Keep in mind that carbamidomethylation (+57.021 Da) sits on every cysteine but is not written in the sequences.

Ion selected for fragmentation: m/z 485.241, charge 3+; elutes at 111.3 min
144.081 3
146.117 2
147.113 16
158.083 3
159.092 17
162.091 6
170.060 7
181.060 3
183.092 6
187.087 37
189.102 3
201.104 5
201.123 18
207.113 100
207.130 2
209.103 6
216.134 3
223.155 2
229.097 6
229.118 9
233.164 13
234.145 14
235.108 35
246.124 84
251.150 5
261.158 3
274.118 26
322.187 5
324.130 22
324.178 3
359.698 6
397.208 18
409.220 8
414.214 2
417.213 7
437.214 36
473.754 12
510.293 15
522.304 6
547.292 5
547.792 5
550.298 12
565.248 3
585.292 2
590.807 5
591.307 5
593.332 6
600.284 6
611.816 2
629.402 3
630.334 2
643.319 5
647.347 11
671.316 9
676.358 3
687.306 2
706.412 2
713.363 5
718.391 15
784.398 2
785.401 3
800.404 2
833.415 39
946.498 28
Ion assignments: y1 = 147.113; y2 = 234.145; y3 = 397.208; y4 = 510.293; y5 = 647.347; y5²⁺ = 324.178; y6 = 718.391; y6²⁺ = 359.698; y7 = 833.415; y7²⁺ = 417.213; y8 = 946.498; y8²⁺ = 473.754; y9²⁺ = 547.292; y10²⁺ = 590.807; b2 = 274.118; y2-H2O = 216.134; a2 = 246.124; internal LD-CO = 201.123; internal SF-CO = 207.113; internal AH = 209.103; internal HI-CO = 223.155; internal LD = 229.118; internal FL-CO = 233.164; internal SF = 235.108; internal HI = 251.150; internal FL = 261.158; internal AHI = 322.187; internal DAH = 324.130; internal HIY = 414.214; internal LDAH = 437.214; immonium W = 159.092; y9²⁺ M+1 = 547.792; y10²⁺ M+1 = 591.307
Shortlist: {"SWSFLDAHIYSK": 0.99}
Formula: C69H96N16O19 | Calculated monoisotopic mass: 1452.7038 Da | Order not fixed by the main ion series: S1-W2

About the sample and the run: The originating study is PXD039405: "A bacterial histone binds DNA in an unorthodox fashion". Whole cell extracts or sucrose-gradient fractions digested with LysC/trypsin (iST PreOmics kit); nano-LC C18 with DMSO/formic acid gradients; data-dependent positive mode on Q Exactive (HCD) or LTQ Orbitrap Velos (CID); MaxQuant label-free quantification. The protein sample was treated with trypsin for digestion. The peptide ions were fragmented by HCD.